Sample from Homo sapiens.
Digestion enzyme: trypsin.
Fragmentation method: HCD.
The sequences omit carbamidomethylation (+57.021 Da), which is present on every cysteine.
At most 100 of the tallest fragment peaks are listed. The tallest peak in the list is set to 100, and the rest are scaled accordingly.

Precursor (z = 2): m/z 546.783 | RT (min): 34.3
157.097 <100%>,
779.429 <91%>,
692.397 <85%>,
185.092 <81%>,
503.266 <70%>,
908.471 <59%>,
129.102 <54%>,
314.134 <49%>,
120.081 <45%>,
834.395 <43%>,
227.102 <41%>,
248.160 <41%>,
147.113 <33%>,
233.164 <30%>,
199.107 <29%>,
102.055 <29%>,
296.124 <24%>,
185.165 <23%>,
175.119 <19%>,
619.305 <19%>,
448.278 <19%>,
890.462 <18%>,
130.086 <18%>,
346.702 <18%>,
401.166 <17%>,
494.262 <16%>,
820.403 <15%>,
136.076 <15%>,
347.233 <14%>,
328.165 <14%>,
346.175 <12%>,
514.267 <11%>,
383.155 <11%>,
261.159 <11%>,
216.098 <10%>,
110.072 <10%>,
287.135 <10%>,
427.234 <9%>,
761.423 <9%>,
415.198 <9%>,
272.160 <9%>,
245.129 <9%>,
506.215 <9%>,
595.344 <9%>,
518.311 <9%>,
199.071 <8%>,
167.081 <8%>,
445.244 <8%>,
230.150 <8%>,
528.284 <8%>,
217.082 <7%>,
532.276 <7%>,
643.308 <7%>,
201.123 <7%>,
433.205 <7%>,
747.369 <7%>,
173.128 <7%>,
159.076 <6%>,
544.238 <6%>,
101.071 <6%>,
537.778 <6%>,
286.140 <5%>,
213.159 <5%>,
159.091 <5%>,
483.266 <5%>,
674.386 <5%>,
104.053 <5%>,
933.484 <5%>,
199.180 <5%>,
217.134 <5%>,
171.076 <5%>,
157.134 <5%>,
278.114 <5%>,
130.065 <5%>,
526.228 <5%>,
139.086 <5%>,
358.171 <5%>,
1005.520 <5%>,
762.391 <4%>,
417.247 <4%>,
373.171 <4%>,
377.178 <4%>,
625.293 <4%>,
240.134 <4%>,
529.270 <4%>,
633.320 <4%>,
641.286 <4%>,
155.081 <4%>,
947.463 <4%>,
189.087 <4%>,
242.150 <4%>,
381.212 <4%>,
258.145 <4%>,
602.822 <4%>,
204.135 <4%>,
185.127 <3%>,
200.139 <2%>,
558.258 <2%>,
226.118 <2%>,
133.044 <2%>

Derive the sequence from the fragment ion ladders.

The precursor m/z of 546.783 at charge 2+ translates to a neutral mass of 1091.551 Da.

With water plus a proton (19.018) as the starting point, the y ladder from the C-terminus reads:
y1 147.113: +128.095 = K
y2 248.160: +101.047 = T
y4 448.278: +200.118 = a gap, perhaps L/I + S, or T + V
y5 595.344: +147.066 = F
y6 692.397: +97.053 = P
y7 779.429: +87.032 = S
y8 908.471: +129.042 = E
y9 1005.520: +97.049 = P
Difference between MH+ and the last y ion: 87.04 = S

b fragments, read from the N-terminus, starting with one proton (1.007):
b2 185.092: +184.085 = a gap, perhaps P + S
b3 314.134: +129.042 = E
b4 401.166: +87.032 = S

Combined: SPESPF[200.118]TK. These steps give only the mass of each gap.

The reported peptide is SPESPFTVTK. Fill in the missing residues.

TV accounts for the 200.118 gap (calc. 200.116).
Total: 1091.550 Da calculated, 1091.551 Da from the precursor.

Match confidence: 0.99
Peak identities:
102.055 immonium E
120.081 immonium F
129.102 y1-H2O
130.086 y1-NH3
147.113 y1
157.097 a2
167.081 b2-H2O
173.128 internal-TV-CO
185.092 b2
189.087 internal-ES-CO
199.071 internal-ES-H2O
199.107 internal-PE-CO
201.123 internal-TV
217.082 internal-ES
217.134 internal-PF-CO
227.102 internal-PE
230.150 y2-H2O
245.129 internal-PF
248.160 y2
286.140 a3
296.124 b3-H2O
314.134 b3
328.165 internal-PFT-H2O
346.175 internal-PFT
346.702 y6++
373.171 a4
381.212 y7-H2O++
383.155 b4-H2O
401.166 b4
433.205 internal-SPFT
445.244 internal-PFTV
448.278 y4
494.262 y9-H2O++
503.266 y9++
537.778 precursor-H2O++
558.258 internal-PESPF
595.344 y5
674.386 y6-H2O
692.397 y6
761.423 y7-H2O
779.429 y7
890.462 y8-H2O
908.471 y8
1005.520 y9